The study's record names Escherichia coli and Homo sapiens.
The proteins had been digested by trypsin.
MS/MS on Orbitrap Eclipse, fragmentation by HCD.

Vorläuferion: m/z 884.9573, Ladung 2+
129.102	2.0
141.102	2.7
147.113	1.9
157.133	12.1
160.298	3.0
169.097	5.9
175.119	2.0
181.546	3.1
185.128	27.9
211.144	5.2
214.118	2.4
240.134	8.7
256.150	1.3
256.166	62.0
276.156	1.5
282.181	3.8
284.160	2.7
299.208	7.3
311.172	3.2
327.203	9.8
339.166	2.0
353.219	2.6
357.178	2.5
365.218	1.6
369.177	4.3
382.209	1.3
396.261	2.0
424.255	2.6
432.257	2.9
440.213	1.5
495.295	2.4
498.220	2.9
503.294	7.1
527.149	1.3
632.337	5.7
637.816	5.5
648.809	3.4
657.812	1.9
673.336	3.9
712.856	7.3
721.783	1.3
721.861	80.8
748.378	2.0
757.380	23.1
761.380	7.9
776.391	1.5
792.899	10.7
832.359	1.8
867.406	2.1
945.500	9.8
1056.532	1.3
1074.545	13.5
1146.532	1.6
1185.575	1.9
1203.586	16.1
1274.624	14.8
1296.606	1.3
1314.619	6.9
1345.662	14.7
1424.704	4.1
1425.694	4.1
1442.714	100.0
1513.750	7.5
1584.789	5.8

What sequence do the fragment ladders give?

The precursor ion (m/z 884.9573, charge 2+) has a neutral mass of 1767.900 Da.

The y series goes from the C-terminus, and its starting value is water plus a proton (19.018):
y1 147.113: +128.095 = K
y2 276.156: +129.043 = E
y3 432.257: +156.101 = R
y4 503.294: +71.037 = A
y5 632.337: +129.043 = E
y6 761.380: +129.043 = E
y ion 945.500: +184.120 = perhaps A + L/I (order unknown)
y ion 1074.545: +129.045 = E
y ion 1203.586: +129.041 = E
y ion 1274.624: +71.038 = A
y ion 1345.662: +71.038 = A
y ion 1442.714: +97.052 = P
y ion 1513.750: +71.036 = A
y ion 1584.789: +71.039 = A
Interval from the last y ion to the full peptide (MH+): 184.12 = perhaps A + L/I (order unknown)

Starting from a proton (1.007), the b series reads from the N-terminus:
b2 185.128: +184.121 = perhaps A + L/I (order unknown)
b3 256.166: +71.038 = A
b4 327.203: +71.037 = A
b5 424.255: +97.052 = P
b6 495.295: +71.040 = A

What the steps support is [184.121]AAPAAEE[184.120]EEAREK; they leave the rest open.

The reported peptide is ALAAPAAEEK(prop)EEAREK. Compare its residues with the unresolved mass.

- AL: calculated 184.121, observed 184.121
- K(prop): calculated 184.121, observed 184.120
The whole peptide comes to 1767.900 Da, against 1767.900 measured.

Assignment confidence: fairly high, 90%
Fragment ions: 1442.71 y12, 721.86 y12++, 256.17 b3, 185.13 b2, 757.38 y13++, 1203.59 y9, 1274.62 y10, 1345.66 y11, 1074.55 y8, 157.13 a2, 792.90 y14++, 327.20 b4, 945.50 y7, 240.13 AAP internal, 761.38 y6, 1513.75 y13, 712.86 y12-H2O++, 299.21 a4, 503.29 y4, 169.10 AP internal, 1584.79 y14, 632.34 y5, 637.82 y10++, 369.18 PAAE internal, 1425.69 y12-NH3, 1424.70 y12-H2O, 673.34 y11++, 311.17 AAPA internal, 432.26 y3, 498.22 PAAEE internal, 141.10 AP-CO internal, 424.26 b5, 353.22 LAAP internal, 495.30 b6, 129.10 y1-H2O, 396.26 a5, 748.38 y13-H2O++, 1185.58 y9-H2O, 147.11 y1, 276.16 y2, 1056.53 y8-H2O